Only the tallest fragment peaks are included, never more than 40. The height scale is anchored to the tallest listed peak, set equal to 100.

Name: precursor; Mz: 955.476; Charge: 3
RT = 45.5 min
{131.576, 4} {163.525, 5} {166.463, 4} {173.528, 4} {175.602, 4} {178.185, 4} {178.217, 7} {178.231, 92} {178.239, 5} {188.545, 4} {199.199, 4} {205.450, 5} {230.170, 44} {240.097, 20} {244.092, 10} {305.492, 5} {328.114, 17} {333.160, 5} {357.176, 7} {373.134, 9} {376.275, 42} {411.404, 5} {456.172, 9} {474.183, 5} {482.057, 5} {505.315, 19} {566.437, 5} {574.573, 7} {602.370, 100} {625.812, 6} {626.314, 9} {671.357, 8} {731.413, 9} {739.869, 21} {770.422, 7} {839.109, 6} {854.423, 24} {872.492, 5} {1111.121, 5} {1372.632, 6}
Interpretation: (ac)-SQDTEVDM(ox)K(tmt)DVELNELEPEK(tmt)
Posterior probability: 0.90
Competing matches: n/a
Calculated mass: 2863.4050 Da; Share of listed intensity explained: 48%; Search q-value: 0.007
Explained peaks:
ion	m/z
y1	376.275
y2	505.315
y3	602.370
y4	731.413
b3	373.134
b4	474.183
b2-H2O	240.097
b4-H2O	456.172
b10-CH4SO	1372.632
internal-ELN	357.176
cleaved tag	230.170

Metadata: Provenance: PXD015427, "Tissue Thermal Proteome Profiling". The sample was sourced from Rattus norvegicus. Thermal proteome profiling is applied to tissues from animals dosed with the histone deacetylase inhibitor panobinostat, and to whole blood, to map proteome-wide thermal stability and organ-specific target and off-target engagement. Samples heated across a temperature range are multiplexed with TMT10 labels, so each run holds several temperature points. Cleaved with trypsin. Data were collected with HCD fragmentation on Q Exactive.